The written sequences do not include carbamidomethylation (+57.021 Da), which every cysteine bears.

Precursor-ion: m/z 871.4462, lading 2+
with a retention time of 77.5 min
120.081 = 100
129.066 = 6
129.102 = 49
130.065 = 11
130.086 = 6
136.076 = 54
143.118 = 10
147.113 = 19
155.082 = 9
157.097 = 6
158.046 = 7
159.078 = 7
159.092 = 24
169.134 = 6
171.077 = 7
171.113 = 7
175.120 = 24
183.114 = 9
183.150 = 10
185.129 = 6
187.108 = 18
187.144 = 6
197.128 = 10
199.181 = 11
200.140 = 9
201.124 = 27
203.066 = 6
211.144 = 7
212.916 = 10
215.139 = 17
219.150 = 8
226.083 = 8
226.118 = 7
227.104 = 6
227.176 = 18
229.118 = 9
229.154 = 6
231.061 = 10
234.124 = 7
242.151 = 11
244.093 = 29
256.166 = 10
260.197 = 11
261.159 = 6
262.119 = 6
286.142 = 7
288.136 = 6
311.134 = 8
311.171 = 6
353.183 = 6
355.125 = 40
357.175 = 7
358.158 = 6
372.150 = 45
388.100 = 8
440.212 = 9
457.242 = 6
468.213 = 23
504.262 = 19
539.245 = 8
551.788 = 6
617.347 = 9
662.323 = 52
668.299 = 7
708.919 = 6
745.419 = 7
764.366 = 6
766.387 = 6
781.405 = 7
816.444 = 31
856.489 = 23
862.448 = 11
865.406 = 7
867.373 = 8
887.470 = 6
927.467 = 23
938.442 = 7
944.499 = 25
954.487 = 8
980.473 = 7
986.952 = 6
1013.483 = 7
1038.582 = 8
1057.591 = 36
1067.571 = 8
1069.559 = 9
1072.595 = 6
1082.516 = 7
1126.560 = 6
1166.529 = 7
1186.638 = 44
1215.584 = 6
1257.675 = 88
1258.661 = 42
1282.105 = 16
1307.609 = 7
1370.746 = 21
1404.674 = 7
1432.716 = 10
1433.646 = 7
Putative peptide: QDQIAELQAQIDELK
Estimated probability: 90%
Formula: C74H124N20O28
Precursor mass error: -6.6 ppm
Protein match: Myosin-10 (MYH10, P35580)
Protein positions: 1068-1082
Order not shown by the fragments: Q1-D2, D12-E13
Peak assignments: 147.113 -> y1, 260.197 -> y2, 504.262 -> y4, 617.347 -> y5, 745.419 -> y6, 816.444 -> y7, 944.499 -> y8, 1057.591 -> y9, 1186.638 -> y10, 1257.675 -> y11, 1370.746 -> y12, 244.093 -> b2, 372.150 -> b3, 129.102 -> y1-H2O, 130.086 -> y1-NH3, 927.467 -> y8-NH3, 226.083 -> b2-H2O, 355.125 -> b3-NH3, 468.213 -> b4-NH3, 539.245 -> b5-NH3, 668.299 -> b6-NH3, 980.473 -> b9-NH3, 862.448 -> parent-H2O++, 357.175 -> internal DQI, 358.158 -> internal IDE

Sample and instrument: The sample originates from Homo sapiens. Sample conditions: material: lung tissue; clinical group: adjacent non-malignant lung tissue; method: nanoLC-MS/MS, Q Exactive Plus, data-dependent, label-free. The spectra were recorded with HCD fragmentation.